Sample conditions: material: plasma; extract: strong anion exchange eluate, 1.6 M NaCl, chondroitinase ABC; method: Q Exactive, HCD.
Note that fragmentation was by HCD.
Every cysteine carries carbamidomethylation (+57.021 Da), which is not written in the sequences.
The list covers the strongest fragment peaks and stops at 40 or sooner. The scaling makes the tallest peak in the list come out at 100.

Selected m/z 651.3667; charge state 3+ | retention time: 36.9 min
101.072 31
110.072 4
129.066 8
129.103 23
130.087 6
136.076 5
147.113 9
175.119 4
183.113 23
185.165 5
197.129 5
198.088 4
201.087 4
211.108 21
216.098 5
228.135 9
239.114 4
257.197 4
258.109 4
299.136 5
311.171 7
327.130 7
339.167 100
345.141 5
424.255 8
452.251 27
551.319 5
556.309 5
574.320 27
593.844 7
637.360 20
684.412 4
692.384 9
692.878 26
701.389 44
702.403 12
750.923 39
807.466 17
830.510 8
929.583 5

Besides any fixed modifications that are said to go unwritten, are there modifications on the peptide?
Yes. On the peptide: cyclisation to pyroglutamate on the N-terminus.

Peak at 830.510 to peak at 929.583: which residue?
The observed gap, 99.073, agrees with the residue mass of valine (V), 99.068.

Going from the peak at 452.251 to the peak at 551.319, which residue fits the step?
The gap comes to 99.068. The residue that fits is valine (V), residue mass 99.068.

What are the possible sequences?
[-17.0265]-QVQLVQSGAEVKKPGSSVK
Est. probability: 0.99

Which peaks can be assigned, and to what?
immonium Q 101.072
int. GA 129.066
y1-H2O 129.103
y1-NH3 130.087
y1 147.113
a2 183.113
int. QS-H2O 198.088
int. AE 201.087
b2 211.108
int. QS 216.098
int. VQ 228.135
int. KK 257.197
int. GAE 258.109
a3 311.171
b3 339.167
int. SGAE 345.141
a4 424.255
b4 452.251
b5 551.319
y6-H2O 556.309
y6 574.320
y12(2+) 593.844
y13(2+) 637.360
y14-H2O(2+) 692.384
y14-NH3(2+) 692.878
y14(2+) 701.389
y15(2+) 750.923
y16(2+) 807.466
y8 830.510
y9 929.583

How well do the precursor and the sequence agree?
The m/z calculates to 651.3652, so the error is +2.3 ppm.